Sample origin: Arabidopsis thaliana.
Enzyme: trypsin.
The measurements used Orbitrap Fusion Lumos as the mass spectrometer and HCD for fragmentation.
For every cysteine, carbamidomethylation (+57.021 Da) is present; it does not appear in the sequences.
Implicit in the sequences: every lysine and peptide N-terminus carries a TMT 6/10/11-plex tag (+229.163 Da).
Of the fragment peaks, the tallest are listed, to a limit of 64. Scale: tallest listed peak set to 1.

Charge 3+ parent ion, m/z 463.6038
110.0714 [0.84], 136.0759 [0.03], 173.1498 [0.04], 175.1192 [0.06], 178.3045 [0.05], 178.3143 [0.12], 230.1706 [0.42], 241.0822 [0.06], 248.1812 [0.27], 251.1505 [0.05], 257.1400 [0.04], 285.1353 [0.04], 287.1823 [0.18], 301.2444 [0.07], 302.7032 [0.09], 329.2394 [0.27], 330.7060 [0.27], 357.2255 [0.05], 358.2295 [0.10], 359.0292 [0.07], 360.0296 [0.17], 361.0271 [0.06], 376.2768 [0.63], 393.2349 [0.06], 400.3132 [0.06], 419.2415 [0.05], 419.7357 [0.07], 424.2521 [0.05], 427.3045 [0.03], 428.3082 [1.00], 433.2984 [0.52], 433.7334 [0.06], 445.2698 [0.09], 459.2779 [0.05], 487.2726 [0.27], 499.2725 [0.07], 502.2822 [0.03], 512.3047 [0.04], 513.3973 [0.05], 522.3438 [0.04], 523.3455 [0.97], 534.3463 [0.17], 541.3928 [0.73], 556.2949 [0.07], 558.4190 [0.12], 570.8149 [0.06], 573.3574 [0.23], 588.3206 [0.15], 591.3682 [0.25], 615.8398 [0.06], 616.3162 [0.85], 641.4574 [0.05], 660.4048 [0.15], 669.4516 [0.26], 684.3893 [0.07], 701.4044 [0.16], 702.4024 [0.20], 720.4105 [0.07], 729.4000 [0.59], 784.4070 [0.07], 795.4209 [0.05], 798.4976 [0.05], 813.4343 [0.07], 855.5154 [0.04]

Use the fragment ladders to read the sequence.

Converting the precursor at m/z 463.6038 (3+) to neutral mass gives 1387.790 Da.

Starting from water plus a proton (19.018), the y series reads from the C-terminus:
y1 376.2768: +357.2590 = K(+229.16)
y2 523.3455: +147.0687 = F
y3 660.4048: +137.0593 = H
Subtract the last y ion from the whole peptide (MH+): 728.39 = a stretch that the mass alone does not identify

b-ion series, N-terminus onward, starting at 1.007 (a proton):
b1 358.2295: +357.2222 = Q with the terminal +229.16
b2 487.2726: +129.0431 = E
b3 616.3162: +129.0436 = E
b4 729.4000: +113.0838 = L/I
Step from the last b ion to MH+ less water: 641.39 = a stretch that the mass alone does not identify

The peptide QEELHFK is the match, with a theoretical mass of 1387.787 Da. Telling L from I takes more than these masses.

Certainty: 99%
Identified fragments: [(110.0714, "imm. H"), (230.1706, "intact tag"), (251.1505, "int. LH"), (257.1400, "int. HF-CO"), (285.1353, "int. HF"), (330.7060, "y3 2+"), (358.2295, "b1"), (376.2768, "y1"), (433.7334, "b5 2+"), (459.2779, "a2"), (487.2726, "b2"), (523.3455, "y2"), (588.3206, "a3"), (616.3162, "b3"), (660.4048, "y3"), (701.4044, "a4"), (729.4000, "b4")]
Apparently also in the isolation window: VVLQEGTGK [z=3] - b2 428.3082, y2 433.2984, y3 534.3463, b3 541.3928, y4 591.3682, b4 669.4516, y5 720.4105, b5 798.4976, b6 855.5154